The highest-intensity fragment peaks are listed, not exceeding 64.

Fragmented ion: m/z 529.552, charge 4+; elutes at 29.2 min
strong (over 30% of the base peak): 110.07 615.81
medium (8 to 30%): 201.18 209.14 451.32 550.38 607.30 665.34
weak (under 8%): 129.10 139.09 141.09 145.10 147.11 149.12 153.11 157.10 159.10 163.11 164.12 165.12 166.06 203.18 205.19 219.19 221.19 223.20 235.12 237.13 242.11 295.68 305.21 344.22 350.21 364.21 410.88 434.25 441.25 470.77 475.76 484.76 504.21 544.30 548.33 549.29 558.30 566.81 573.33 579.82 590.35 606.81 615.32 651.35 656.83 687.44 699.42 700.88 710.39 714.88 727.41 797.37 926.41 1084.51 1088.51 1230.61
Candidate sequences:
- [+304.2054]-ERHPGSFDVVHVK[+304.2054] (confident)
Mods: an iTRAQ 8-plex tag on the N-terminus and an iTRAQ 8-plex tag on K13
Chemical formula: C81[13C]14H151N27[15N]2O25
Monoisotopic mass: 2114.1846 Da
Measured neutral mass: 2114.179 Da
Order not fixed by the main ion series: P4-G5
Identified fragments: 110.07 immonium H; 209.14 int(VH-CO); 237.13 int(VH); 242.11 int(PGS); 295.68 b2++; 344.22 y3++; 364.21 b3++; 410.88 b8+++; 434.25 b1+; 441.25 b5++; 451.32 y1+; 475.76 b6-H2O++; 484.76 b6++; 504.21 int(PGSFD); 549.29 b7-H2O++; 550.38 y2+; 558.30 b7++; 573.33 b2-NH3+; 590.35 b2+; 606.81 b8-H2O++; 607.30 b8-NH3++; 615.81 b8++; 656.83 b9-NH3++; 665.34 b9++; 687.44 y3+; 699.42 a3+; 710.39 b3-NH3+; 714.88 b10++; 727.41 b3+; 1230.61 b8+

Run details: The sample is from Capra hircus. Experimental condition: strain: Anhui white goat; material: ovary; itraq mix: prepubertal and pubertal ovaries. Proteins were proteolysed with trypsin. Data acquired on Q Exactive HF.